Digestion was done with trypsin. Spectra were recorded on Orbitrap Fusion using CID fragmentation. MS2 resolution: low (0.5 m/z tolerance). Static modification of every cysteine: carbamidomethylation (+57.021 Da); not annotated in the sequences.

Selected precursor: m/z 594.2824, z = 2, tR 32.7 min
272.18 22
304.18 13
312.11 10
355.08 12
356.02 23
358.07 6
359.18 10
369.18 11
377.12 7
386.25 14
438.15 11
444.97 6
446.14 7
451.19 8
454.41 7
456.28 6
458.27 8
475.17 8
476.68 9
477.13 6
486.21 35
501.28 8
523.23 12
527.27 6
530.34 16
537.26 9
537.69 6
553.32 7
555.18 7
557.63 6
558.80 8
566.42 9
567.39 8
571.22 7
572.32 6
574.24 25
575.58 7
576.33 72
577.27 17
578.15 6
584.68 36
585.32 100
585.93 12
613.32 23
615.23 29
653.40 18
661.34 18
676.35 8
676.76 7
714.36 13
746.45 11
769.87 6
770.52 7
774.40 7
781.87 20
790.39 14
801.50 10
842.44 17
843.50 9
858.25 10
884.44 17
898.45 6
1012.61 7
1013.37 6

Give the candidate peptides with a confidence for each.
ESLGSVNDNPR - firm

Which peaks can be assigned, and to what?
272.18 [y2] | 386.25 [y3] | 501.28 [y4] | 615.23 [y5] | 714.36 [y6] | 801.50 [y7] | 858.25 [y8] | 486.21 [y9 2+] | 312.11 [b3-H2O] | 456.28 [b5-H2O] | 555.18 [b6-H2O] | 898.45 [b9-H2O] | 359.18 [a4] | 774.40 [a8] | 369.18 [b4-H2O or y3-NH3] | 585.32 [precursor-H2O 2+]